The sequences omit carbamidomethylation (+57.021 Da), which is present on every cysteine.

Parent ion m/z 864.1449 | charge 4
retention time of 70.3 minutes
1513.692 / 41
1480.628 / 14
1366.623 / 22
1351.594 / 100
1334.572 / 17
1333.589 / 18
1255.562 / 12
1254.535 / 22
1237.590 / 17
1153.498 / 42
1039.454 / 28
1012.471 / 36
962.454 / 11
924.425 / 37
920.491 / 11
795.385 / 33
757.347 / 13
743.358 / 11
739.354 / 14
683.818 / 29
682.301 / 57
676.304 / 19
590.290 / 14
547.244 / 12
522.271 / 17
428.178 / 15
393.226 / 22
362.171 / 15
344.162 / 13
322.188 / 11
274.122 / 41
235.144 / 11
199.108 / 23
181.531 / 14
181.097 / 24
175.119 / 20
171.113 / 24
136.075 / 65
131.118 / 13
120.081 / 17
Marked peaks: 175.119 (y1 +R), 322.188 (y2 +F), 393.226 (y3 +A), 522.271 (y4 +E), 682.301 (y5 +C), 795.385 (y6 +I), 924.425 (y7 +E), 1039.454 (y8 +D), 1153.498 (y9 +N), 1254.535 (y10 +T), 1351.594 (y11 +P), 676.304 (y11++), 1480.628 (y12 +E), 274.122 (b2 +LC), 547.244 (b5 +MAA), 1012.471 (b9), 1237.590 (b11 +PQ), 1366.623 (b12 +E), 683.818 (b12++), 1513.692 (b13 +F), 757.347 (b13++), 1333.589 (y11-H2O), 1334.572 (y11-NH3), 171.113 (int. PT-CO), 181.097 (int. PT-H2O), 199.108 (int. PT), 344.162 (int. PTY-H2O), 362.171 (int. PTY), 428.178 (int. PTND), 120.081 (Imm-F), 136.075 (Imm-Y)
Candidate peptides:
1. LCMAALSHQPQEFPTYVEPTNDEICEAFR (confidence 0.99)
Chemical formula: C150H225N39O49S3
Mass error: +0.9 ppm
Share of listed intensity explained: 88%
Backbone bonds with an ion: 18 of 28
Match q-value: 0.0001
Source protein: Vitamin D-binding protein (Gc, P21614)
Measured neutral mass: 3452.550 Da
Stretches of unproven order: L1-C2, M3-A5, L6-Q9, P10-Q11, P14-V17

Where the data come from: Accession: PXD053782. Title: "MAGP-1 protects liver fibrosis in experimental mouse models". Sample from Mus musculus. Recorded for this sample: material: liver extracellular matrix scaffold; genotype: wild type (Mfap2+/+ littermate); treatment: carbon tetrachloride (CCl4) injection; time: 8 weeks of CCl4; extract: decellularized insoluble matrix, in-solution digest. For digestion, trypsin was used. Run on LTQ Orbitrap Elite, fragmented with HCD.